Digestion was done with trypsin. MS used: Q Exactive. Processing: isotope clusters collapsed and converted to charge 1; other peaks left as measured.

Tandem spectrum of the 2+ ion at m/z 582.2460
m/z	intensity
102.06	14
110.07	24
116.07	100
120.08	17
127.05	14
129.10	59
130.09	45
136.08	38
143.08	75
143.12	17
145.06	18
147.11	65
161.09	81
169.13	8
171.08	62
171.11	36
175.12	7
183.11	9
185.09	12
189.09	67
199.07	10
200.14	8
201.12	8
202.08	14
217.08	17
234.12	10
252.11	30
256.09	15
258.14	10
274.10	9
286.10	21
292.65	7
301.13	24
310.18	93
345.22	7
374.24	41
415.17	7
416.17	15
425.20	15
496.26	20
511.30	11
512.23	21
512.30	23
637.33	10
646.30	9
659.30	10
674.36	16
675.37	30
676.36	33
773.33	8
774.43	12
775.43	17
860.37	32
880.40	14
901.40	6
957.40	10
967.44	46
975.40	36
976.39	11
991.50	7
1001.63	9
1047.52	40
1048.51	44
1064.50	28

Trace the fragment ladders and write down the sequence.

Charge 2+ and m/z 582.2460 put the neutral mass of the precursor at 1162.477 Da.

y series, C-terminal end first, starting from the mass of water plus a proton (19.018):
y1 147.11: +128.09 = K
y2 310.18: +163.07 = Y
y3 425.20: +115.02 = D
y4 512.23: +87.03 = S
y5 659.30: +147.07 = F
y6 773.33: +114.03 = N
y7 860.37: +87.04 = S
y8 975.40: +115.03 = D
Subtracting the last y ion from MH+: 188.08 = perhaps S + T (order unknown)

Sequence with mass gaps: {188.08}DSNFSDYK.

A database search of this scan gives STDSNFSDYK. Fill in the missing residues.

ST weighs 188.080, for the gap of 188.08.
Calculated mass 1162.478 Da; observed 1162.477 Da.

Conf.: firm
Labelled peaks: 147.11 = y1; 310.18 = y2; 425.20 = y3; 512.23 = y4; 659.30 = y5; 773.33 = y6; 860.37 = y7; 975.40 = y8; 189.09 = b2; 129.10 = y1-18; 130.09 = y1-17; 957.40 = y8-18; 171.08 = b2-18; 286.10 = b3-18; 161.09 = a2; 120.08 = imm. F; 136.08 = imm. Y